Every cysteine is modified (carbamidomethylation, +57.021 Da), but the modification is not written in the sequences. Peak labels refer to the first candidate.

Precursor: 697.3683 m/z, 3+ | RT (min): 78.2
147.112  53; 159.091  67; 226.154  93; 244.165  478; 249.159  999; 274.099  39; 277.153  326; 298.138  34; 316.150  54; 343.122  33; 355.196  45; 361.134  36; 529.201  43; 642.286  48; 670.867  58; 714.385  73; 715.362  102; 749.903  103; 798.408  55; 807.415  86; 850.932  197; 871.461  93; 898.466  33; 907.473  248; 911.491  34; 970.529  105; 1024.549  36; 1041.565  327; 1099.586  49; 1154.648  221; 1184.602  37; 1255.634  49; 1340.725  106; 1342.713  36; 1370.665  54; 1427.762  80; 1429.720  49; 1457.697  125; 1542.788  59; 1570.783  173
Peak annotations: a2 at 249.159, y2 at 244.165, y10 at 1041.565, b2 at 277.153, y17^2+ at 907.473, y11 at 1154.648, y16^2+ at 850.932, y12 at 1340.725, y9 at 970.529, y14^2+ at 749.903, y7 at 715.362, y8 at 871.461, y2-H2O at 226.154, y15^2+ at 807.415, y13 at 1427.762, y13^2+ at 714.385, imm W at 159.091, b14-NH3 at 1542.788, y12^2+ at 670.867, y15-H2O^2+ at 798.408, internal-LSD at 316.150, y1 at 147.112, y3-H2O at 355.196, internal-SDAS at 361.134, internal-LSD-H2O at 298.138, y17-H2O^2+ at 898.466
Likeliest peptide: YILSDASWIAVRPSGTEPK
Probability: 0.99
Formula: C95H148N24O29
Theoretical neutral mass: 2089.0844 Da
Precursor error: -0.6 ppm
Cleavages seen: 13 of 18
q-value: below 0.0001
Protein match: Phosphoglucomutase (IGS65_002860, A0AAX1K4R5)
Residues: 522-540
Neutral mass: 2089.083 Da
Residues the ladder does not order: Y1-I2, P13-E17

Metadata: The sample derives from Streptococcus mutans serotype C. Conditions of this sample: material: cytoplasmic membrane; medium: Terleckyj defined medium; genotype: wild type. Enzyme used for proteolysis: trypsin. Instrument for these spectra: Q Exactive HF.